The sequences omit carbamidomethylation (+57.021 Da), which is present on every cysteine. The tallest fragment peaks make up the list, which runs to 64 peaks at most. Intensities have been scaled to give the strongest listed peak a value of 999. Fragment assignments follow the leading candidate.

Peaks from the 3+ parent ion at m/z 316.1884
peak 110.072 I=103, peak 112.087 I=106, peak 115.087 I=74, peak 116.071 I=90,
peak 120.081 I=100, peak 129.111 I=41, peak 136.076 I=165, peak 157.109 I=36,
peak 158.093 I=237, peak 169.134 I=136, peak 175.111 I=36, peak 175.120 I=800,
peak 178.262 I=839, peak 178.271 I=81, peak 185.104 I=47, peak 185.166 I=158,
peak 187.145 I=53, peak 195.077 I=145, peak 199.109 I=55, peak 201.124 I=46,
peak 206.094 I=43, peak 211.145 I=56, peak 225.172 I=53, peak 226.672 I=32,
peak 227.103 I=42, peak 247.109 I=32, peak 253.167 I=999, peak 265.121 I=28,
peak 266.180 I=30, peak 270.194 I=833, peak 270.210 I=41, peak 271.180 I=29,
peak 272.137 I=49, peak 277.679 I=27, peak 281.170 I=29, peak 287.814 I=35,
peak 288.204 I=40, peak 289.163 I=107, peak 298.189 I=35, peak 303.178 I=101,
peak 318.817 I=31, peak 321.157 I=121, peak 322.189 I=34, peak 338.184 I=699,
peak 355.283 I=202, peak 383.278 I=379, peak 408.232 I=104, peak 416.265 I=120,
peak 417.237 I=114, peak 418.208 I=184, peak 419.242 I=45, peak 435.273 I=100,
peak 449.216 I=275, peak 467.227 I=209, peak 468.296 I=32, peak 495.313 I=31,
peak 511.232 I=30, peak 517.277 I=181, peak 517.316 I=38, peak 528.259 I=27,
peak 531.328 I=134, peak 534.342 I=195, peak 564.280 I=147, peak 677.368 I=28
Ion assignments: 112.087 imm(R-NH3), 136.076 imm(Y), 157.109 y1-H2O, 158.093 y1-NH3, 175.120 y1, 199.109 internal-PE-CO, 211.145 internal-IP, 227.103 internal-PE, 253.167 b2-NH3, 270.194 b2, 321.157 y2-NH3, 338.184 y2, 355.283 a3, 383.278 b3, 408.232 y6-H2O 2+, 417.237 y6 2+, 449.216 y3-H2O, 467.227 y3, 564.280 y4, 677.368 y5
Suggested sequence: IRIPEYR [almost certain]
PTMs: none; Elemental formula: C43H71N13O11; Theoretical neutral mass: 945.5396 Da; Cleavages seen: 6 of 6; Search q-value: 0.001; Species: Rhizobium etli; Measured neutral mass: 945.543 Da; Stretches of unproven order: none

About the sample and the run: Derived from Rhizobium etli CFN 42. Comparative proteomics of Rhizobium etli CFN42 grown free-living for 6 h in ammonium-succinate minimal medium versus bacteroids isolated from Phaseolus vulgaris nodules at 18 days post-inoculation. Protein profiles were used to identify condition-specific isoenzymes and to infer transcriptional regulatory networks for each state. Sample details: strain: CFN42; material: bacteroids from root nodules; setting: symbiosis with Phaseolus vulgaris; time: 18 days post-inoculation. The enzyme used for digestion was trypsin. Instrument and fragmentation method: LTQ, HCD.